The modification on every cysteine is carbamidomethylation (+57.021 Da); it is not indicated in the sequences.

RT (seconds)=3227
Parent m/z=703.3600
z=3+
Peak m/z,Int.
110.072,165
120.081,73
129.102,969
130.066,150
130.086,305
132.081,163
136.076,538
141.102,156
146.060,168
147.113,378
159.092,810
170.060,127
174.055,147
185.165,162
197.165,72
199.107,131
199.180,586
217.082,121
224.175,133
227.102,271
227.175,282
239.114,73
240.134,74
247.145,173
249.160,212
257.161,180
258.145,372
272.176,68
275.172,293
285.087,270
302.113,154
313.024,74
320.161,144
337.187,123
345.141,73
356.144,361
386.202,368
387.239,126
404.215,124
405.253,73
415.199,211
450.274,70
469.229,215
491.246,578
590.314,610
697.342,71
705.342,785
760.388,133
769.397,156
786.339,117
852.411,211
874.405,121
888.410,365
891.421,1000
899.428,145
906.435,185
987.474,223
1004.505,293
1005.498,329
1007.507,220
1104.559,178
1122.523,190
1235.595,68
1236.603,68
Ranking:
- LLAGYEDGSVVLWDVSEQK | 99%
Modifications: none | Calculated mass: 2107.0474 Da | Neutral mass: 2107.058 Da
Fragment annotation: {"129.102": "y1-18", "130.086": "y1-17", "136.076": "imm Y", "147.113": "y1", "159.092": "imm W", "199.180": "a2", "217.082": "int(SE)", "227.175": "b2", "257.161": "y2-18", "258.145": "y2-17", "275.172": "y2", "302.113": "int(WD)", "345.141": "int(SEQ)", "386.202": "y3-18", "404.215": "y3", "415.199": "int(LWD)", "491.246": "y4", "590.314": "y5", "705.342": "y6", "888.410": "b9-18", "891.421": "y7", "987.474": "b10-18", "1004.505": "y8", "1005.498": "b10", "1104.559": "b11"}

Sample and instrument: The sample under study is from Homo sapiens. The experiment used HCD for fragmentation.